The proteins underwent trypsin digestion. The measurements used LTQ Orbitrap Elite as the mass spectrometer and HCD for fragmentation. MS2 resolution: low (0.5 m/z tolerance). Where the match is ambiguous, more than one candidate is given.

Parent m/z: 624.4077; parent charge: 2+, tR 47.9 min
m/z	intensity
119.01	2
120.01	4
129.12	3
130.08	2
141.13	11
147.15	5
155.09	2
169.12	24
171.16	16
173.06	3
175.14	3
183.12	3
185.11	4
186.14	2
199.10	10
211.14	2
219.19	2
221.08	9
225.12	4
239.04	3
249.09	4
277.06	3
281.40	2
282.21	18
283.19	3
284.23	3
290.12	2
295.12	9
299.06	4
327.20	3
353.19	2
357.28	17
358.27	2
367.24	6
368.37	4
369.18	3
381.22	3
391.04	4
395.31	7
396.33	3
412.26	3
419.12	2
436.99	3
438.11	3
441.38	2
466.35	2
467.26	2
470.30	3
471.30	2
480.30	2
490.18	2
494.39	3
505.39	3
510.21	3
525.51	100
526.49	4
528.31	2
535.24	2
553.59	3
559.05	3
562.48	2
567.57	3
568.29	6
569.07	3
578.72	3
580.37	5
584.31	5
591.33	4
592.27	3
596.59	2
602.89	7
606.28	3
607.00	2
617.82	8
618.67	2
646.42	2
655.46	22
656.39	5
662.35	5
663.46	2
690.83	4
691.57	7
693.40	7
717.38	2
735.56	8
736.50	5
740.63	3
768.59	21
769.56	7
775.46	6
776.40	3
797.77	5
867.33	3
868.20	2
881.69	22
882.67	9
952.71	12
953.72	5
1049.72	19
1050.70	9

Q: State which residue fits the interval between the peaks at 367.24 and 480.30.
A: The gap equals 113.06 and corresponds to leucine or isoleucine (L/I), which has a residue mass of 113.08.

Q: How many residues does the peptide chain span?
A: Residues: 12.

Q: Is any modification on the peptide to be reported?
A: Nope.

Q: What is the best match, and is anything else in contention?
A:
1. VVPALIANIPIK, secure, 99%

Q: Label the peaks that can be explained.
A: y1-H2O at 129.12, y1 at 147.15, a2 at 171.16, b2 at 199.10, y3 at 357.28, y3 13C at 358.27, b4 at 367.24, y4 at 470.30, b5 at 480.30, y10(2+) at 525.51, y6 at 655.46, y6 13C at 656.39, y7 at 768.59, y7 13C at 769.56, y8 at 881.69, y8 13C at 882.67, y9 at 952.71, y9 13C at 953.72, y10 at 1049.72, y10 13C at 1050.70

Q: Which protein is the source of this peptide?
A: Cell division topological specificity factor (minE, B8I6C0, Ruminiclostridium cellulolyticum), residues 76 to 87.

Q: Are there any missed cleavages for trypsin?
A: It has none.